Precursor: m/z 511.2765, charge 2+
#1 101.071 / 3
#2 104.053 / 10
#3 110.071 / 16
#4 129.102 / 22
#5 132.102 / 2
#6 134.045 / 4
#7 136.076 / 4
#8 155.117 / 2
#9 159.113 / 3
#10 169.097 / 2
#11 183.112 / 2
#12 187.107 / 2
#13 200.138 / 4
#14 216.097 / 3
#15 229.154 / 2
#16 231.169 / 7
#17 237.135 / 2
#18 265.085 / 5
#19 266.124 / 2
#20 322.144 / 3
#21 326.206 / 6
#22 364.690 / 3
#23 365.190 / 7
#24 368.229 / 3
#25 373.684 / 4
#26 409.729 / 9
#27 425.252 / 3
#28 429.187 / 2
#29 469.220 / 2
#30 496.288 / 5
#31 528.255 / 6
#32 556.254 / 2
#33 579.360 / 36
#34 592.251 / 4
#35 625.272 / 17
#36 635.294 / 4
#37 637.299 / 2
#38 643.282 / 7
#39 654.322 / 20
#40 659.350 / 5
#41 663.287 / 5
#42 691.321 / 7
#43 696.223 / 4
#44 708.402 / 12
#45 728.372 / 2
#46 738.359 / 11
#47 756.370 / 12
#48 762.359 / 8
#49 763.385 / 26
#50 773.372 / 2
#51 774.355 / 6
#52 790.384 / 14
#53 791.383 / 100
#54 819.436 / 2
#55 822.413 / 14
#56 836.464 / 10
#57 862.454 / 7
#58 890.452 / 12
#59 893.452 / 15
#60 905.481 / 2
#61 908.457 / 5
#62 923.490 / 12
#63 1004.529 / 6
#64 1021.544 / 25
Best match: KAYYAGHVL (confidence 99%)
Modifications: none
Molecular formula: C49H72N12O12
Calculated monoisotopic mass: 1020.5393 Da
Precursor mass error: -0.8 ppm
Bond coverage: 8 of 8
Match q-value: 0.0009
From protein: Integrator complex subunit 11 (INTS11, Q5TA45)
Protein positions: 151-159
Observed mass: 1020.538 Da
Ion assignments:
ion	m/z
y_1	132.102
y_2	231.169
y_3	368.229
y_4	425.252
y_5	496.288
y_6	659.350
y_7	822.413
y_8	893.452
b_2	200.138
b_6	654.322
b_7	791.383
b_8	890.452
b_2-NH3	183.112
b_6-NH3	637.299
b_7-H2O	773.372
b_7-NH3	774.355
a_7	763.385
a_8	862.454
precursor	1021.544
internal-AGH	266.124
internal-AGHV	365.190
internal-YAGH	429.187
imm. H	110.071
imm. Y	136.076
Apparently also in the isolation window: VSQEPRPPL, charge 2, m/z 511.78; its peaks: b_2 187.107, y_2 229.154, y_3 326.206, y_5 579.360, y_6 708.402, y_7 836.464, y_8 923.490

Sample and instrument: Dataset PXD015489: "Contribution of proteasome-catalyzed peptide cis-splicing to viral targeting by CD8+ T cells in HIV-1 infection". The sample analysed here came from Homo sapiens. Experimental condition: strain: CD4.221 HLA-C*03:03 transfectant; material: B cell line cells; treatment: HIV-1 NL4-3 infection; extract: HLA class I-bound peptides (W6/32 immunoprecipitation). No protease step here; the peptides were measured undigested. Spectra from Orbitrap Fusion Lumos.